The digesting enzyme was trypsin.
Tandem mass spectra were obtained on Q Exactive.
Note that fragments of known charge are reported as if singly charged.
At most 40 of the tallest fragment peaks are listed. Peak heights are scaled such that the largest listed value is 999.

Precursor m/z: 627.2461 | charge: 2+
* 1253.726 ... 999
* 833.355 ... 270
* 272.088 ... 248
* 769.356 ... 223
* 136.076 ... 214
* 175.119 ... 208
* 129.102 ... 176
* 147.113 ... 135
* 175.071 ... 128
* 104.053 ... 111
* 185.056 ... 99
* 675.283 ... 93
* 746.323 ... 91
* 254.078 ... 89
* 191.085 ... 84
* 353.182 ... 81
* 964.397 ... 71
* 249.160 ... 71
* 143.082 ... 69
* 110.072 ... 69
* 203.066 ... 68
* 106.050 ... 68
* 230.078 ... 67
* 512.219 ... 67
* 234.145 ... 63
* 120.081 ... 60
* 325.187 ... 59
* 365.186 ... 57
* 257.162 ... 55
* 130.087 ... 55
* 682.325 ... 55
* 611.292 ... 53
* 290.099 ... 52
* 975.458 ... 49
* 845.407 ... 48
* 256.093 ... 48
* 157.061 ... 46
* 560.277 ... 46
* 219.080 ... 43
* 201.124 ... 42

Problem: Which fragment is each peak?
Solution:
104.053,M immonium
129.102,y(1)-H2O+
130.087,y(1)-NH3+
136.076,Y immonium
147.113,y(1)+
175.071,a(2)+
185.056,b(2)-H2O+
203.066,b(2)+
234.145,y(2)+
272.088,b(3)-H2O+
290.099,b(3)+
365.186,y(3)+
512.219,y(4)+
675.283,y(5)+
682.325,y(6)-CH4SO+
746.323,y(6)+
769.356,y(7)-CH4SO+
833.355,y(7)+
964.397,y(8)+

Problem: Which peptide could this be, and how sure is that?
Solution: DSSMSAYM[Oxidation]MSK - 0.95

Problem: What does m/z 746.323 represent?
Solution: The annotation at m/z 746.323 is y(6)+, which stands for the last 6 residues (AYMMSK), charge 1+.

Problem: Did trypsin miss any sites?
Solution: It has none.

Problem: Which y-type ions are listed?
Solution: y1, y2, y3, y4, y5, y6, y7 and y8.